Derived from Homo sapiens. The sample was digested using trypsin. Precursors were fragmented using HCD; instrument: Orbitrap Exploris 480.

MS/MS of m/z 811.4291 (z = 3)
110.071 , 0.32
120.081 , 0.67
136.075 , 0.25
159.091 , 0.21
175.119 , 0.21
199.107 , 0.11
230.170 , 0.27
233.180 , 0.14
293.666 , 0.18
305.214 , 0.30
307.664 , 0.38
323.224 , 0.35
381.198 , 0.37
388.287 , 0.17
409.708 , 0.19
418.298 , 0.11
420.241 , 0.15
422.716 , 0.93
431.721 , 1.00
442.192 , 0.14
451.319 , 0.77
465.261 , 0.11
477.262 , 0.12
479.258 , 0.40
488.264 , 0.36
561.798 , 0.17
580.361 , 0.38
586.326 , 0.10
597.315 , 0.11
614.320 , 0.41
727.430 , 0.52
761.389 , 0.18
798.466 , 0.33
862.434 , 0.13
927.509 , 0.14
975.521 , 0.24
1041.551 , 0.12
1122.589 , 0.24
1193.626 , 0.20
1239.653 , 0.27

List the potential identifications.
[+304.2071]-DGHFTLFAPTNEAFEK[+304.2071] [99%]

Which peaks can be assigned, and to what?
431.721 [b5++]; 422.716 [b5-H2O++]; 451.319 [y1]; 120.081 [F immonium]; 727.430 [y3]; 614.320 [b3]; 479.258 [b6-H2O++]; 307.664 [b3++]; 580.361 [y2]; 381.198 [b4++]; 488.264 [b6++]; 798.466 [y4]; 110.071 [H immonium]; 305.214 [tag ion]; 1239.653 [y8]; 1122.589 [b7]; 975.521 [b6]; 1193.626 [b8]; 761.389 [b4]; 561.798 [b7++]; 420.241 [b1]; 442.192 [PTNE internal]; 927.509 [y5]; 862.434 [b5]; 477.262 [b2]; 1041.551 [y6]; 199.107 [PT internal]; 597.315 [b8++]; 586.326 [a3]